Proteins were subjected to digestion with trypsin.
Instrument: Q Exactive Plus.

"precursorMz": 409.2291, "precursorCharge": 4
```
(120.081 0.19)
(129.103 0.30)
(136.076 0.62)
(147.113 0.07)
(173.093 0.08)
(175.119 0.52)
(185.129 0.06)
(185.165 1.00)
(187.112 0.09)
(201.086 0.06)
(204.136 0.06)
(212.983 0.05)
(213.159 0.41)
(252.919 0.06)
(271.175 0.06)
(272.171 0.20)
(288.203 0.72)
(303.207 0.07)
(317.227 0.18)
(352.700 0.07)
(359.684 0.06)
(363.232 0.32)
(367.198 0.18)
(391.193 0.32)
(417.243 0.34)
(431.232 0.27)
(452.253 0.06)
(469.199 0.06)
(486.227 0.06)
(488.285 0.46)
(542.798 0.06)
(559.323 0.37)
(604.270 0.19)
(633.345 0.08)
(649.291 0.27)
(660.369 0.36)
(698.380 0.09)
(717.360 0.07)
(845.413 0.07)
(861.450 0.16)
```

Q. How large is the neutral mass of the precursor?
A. 1632.887 Da, where the mass equals 4 times (m/z − 1.00728).

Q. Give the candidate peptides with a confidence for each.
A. VLAGDKNYITAAELR, firm, 99%

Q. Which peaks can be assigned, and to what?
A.
- 136.076: imm. Y
- 173.093: int(TA)
- 175.119: y1
- 185.129: int(LA)
- 185.165: a2
- 201.086: int(AE)
- 213.159: b2
- 271.175: y2-NH3
- 288.203: y2
- 417.243: y3
- 431.232: b8++
- 488.285: y4
- 559.323: y5
- 660.369: y6
- 698.380: b7
- 861.450: b8

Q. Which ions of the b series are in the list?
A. b2, b7 and b8.

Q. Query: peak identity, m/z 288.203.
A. The peak at m/z 288.203 is assigned to y2, which represents the last 2 residues (LR), charge 1+.

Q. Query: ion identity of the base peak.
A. You are looking at a2 at m/z 185.165, which corresponds to the first 2 residues (VL), charge 1+, minus CO.

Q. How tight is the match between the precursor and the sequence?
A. Error +2.3 ppm vs. calculated m/z 409.2282.